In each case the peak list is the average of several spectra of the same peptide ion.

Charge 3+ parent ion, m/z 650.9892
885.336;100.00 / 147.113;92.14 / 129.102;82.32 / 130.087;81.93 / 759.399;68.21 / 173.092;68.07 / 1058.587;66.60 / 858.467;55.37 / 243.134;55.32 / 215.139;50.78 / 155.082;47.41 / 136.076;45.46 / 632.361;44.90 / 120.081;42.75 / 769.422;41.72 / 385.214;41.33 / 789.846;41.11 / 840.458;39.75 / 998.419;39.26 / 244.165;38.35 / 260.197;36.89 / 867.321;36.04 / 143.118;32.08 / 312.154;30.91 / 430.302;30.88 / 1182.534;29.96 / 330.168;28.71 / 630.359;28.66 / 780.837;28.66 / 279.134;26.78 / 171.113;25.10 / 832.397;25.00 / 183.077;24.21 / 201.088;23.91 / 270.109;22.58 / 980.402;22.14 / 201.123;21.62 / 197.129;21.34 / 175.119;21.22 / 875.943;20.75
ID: EASAGNFADLLAHSDGLIK, carrying a sodium ion in place of a proton (+21.982 Da) at an undetermined site
P(correct): 99%
Lower-ranked matches: none found
Organism: Escherichia coli
Annotated peaks:
147.113 → y1+
260.197 → y2+
430.302 → y4+
632.361 → y6+
769.422 → y7+
385.214 → y7++
840.458 → y8+
875.943 → y17++
201.088 → b2+
885.336 → b9+
998.419 → b10+
1182.534 → b12+
789.846 → b16++
129.102 → y1-H2O+
130.087 → y1-NH3+
759.399 → y14-H2O++
183.077 → b2-H2O+
270.109 → b3-H2O+
867.321 → b9-H2O+
980.402 → b10-H2O+
780.837 → b16-H2O++
173.092 → a2+
143.118 → GL-CO internal
171.113 → GL internal
120.081 → immonium F

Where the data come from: In terms of species, the sample is from Escherichia coli. Fragmentation was done with HCD.